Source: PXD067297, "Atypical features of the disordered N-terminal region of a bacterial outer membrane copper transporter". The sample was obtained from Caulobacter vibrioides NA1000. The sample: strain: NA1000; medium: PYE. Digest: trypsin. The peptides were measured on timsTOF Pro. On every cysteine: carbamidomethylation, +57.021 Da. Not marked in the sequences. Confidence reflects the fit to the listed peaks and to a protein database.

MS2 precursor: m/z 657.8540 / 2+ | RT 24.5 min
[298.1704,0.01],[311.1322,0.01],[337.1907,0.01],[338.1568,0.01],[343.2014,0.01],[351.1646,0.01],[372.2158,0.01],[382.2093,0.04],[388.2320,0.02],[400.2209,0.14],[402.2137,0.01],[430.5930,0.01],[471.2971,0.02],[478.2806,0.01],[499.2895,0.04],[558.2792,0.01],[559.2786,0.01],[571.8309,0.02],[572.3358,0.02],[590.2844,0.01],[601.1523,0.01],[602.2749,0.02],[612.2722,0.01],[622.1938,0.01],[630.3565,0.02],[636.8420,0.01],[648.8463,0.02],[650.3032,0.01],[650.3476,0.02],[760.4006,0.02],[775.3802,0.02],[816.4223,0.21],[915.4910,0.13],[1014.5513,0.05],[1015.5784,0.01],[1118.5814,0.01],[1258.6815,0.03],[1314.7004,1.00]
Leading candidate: GDKVVGEIEGVGR
Reliability: high
Precursor error: -0.4 ppm; Backbone bonds with an ion: 6 of 12; Taxon: Caulobacter vibrioides; Precursor neutral mass: 1313.693 Da; Order not fixed by the main ion series: G1-D2, G6-E7, I8-E9, G10-R13
Peak assignments:
[298.1704,0.01] [none],[311.1322,0.01] [none],[337.1907,0.01] [none],[338.1568,0.01] [none],[343.2014,0.01] [none],[351.1646,0.01] [none],[372.2158,0.01] [none],[382.2093,0.04] [b4-H2O],[388.2320,0.02] [y4],[400.2209,0.14] [b4],[402.2137,0.01] [none],[430.5930,0.01] [none],[471.2971,0.02] [a5],[478.2806,0.01] [none],[499.2895,0.04] [b5],[558.2792,0.01] [none],[559.2786,0.01] [none],[571.8309,0.02] [y11++],[572.3358,0.02] [y11++ iso1],[590.2844,0.01] [none],[601.1523,0.01] [none],[602.2749,0.02] [none],[612.2722,0.01] [none],[622.1938,0.01] [none],[630.3565,0.02] [y6],[636.8420,0.01] [none],[648.8463,0.02] [precursor-H2O++],[650.3032,0.01] [none],[650.3476,0.02] [none],[760.4006,0.02] [none],[775.3802,0.02] [none],[816.4223,0.21] [y8],[915.4910,0.13] [y9],[1014.5513,0.05] [y10],[1015.5784,0.01] [none],[1118.5814,0.01] [none],[1258.6815,0.03] [none],[1314.7004,1.00] [precursor]